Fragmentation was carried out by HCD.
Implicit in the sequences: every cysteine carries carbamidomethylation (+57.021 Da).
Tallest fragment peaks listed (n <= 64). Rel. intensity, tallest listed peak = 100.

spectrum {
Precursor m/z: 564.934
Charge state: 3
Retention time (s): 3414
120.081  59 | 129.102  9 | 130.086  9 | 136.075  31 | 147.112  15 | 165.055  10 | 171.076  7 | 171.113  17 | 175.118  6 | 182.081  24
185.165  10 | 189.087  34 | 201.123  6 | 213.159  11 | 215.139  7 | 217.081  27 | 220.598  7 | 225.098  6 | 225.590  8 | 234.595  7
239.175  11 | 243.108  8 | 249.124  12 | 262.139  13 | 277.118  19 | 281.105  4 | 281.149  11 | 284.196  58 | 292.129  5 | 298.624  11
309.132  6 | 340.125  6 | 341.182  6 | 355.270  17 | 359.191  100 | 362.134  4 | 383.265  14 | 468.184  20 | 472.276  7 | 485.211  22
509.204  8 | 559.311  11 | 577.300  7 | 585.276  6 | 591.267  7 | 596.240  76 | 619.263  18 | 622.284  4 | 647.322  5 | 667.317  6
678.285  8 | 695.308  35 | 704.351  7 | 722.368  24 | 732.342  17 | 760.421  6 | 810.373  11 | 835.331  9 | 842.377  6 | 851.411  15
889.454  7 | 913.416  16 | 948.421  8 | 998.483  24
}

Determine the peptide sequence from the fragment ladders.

Neutral mass 1691.780 Da (precursor m/z 564.934, 3+).

y ladder, read from the C-terminal end, beginning with water plus a proton (19.018):
y1 147.112: +128.094 = K
y2 262.139: +115.027 = D
y3 359.191: +97.052 = P
y4 472.276: +113.085 = L/I
y5 559.311: +87.035 = S
y6 722.368: +163.057 = Y
y7 851.411: +129.043 = E
y8 998.483: +147.072 = F
How far from the last y ion to MH+? 694.30 = an unassigned stretch

The b series goes from the N-terminus, and its starting value is a proton (1.007):
b2 225.098: +224.091 = perhaps H + S (order unknown)
b3 340.125: +115.027 = D
b4 468.184: +128.059 = Q
b5 596.240: +128.056 = Q
b6 695.308: +99.068 = V
b7 842.377: +147.069 = F

Result: [gap 224.091]DQQVFEYSLPDK, incomplete where a mass is shown. L is written for L/I.

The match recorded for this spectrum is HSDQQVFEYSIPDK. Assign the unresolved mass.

224.091 = HS (calculated 224.091)
Its calculated mass is 1691.779 Da, and the precursor gives 1691.780.

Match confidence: 99%
Peak annotations: 359.19 y3; 596.24 b5; 120.08 Imm-F; 695.31 b6; 136.08 Imm-Y; 998.48 y8; 722.37 y6; 468.18 b4; 277.12 int. FE; 851.41 y7; 147.11 y1; 262.14 y2; 249.12 int. FE-CO; 298.62 b5(2+); 559.31 y5; 130.09 y1-NH3; 129.10 y1-H2O; 678.29 b6-NH3; 225.59 b4-H2O(2+); 472.28 y4; 234.60 b4(2+); 201.12 int. SI; 842.38 b7; 225.10 b2; 341.18 y3-H2O; 340.13 b3; 667.32 a6